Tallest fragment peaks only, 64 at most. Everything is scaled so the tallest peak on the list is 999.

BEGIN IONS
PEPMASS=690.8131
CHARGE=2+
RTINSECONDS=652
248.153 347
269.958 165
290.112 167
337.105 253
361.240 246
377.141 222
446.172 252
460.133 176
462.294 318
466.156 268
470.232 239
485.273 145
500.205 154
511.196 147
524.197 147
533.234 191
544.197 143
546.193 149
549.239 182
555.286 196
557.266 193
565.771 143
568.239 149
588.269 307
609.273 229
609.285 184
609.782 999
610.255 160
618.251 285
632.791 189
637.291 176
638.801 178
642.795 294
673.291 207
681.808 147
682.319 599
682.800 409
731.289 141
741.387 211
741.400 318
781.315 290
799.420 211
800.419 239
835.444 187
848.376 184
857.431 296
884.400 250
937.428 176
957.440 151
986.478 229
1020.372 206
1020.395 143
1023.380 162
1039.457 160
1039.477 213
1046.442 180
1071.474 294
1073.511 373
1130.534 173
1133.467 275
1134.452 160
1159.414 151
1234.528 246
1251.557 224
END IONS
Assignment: not identified
Precursor neutral mass: 1379.612 Da

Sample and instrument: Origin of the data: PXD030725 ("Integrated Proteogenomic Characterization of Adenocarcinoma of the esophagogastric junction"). The analysed material came from Homo sapiens. Sample details: material: esophagogastric junction tissue. The enzyme used for digestion was trypsin. Data were collected on autoflex.